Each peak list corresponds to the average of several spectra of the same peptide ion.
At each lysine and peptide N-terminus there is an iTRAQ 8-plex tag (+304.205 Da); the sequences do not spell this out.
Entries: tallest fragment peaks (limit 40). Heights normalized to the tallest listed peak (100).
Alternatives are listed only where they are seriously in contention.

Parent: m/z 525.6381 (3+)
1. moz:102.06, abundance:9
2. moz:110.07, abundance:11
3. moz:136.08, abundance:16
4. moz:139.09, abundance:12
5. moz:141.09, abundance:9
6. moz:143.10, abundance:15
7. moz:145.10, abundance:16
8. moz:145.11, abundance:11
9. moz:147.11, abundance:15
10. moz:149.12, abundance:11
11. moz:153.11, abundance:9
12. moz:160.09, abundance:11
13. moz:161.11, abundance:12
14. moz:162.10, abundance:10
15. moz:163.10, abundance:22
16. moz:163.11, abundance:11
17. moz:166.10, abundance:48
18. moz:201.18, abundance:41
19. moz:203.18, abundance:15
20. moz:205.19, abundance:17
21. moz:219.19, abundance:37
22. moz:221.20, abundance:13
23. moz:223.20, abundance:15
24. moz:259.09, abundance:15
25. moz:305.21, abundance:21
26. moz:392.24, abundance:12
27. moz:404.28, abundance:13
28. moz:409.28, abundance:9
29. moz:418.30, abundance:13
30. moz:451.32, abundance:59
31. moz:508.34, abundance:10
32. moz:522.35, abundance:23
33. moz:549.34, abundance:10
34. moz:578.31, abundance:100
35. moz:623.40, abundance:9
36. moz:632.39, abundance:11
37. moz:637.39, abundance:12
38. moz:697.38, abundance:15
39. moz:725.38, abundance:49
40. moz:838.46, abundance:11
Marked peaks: 305.21 [whole tag] | 392.24 [b(1)] | 451.32 [y(1)] | 522.35 [y(2)] | 578.31 [b(3)] | 623.40 [y(3)] | 697.38 [a(4)] | 725.38 [b(4)] | 838.46 [b(5)]
ID: SADFLNTAK [almost certain, 99%]
Protein match: Protein YceI (yceI, P0A8X2); Residues: 93-101; Taxon: Escherichia coli; Residues whose order the peaks leave open: A2-D3

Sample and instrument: Sample source (organism): Escherichia coli. Fragmentation used: HCD.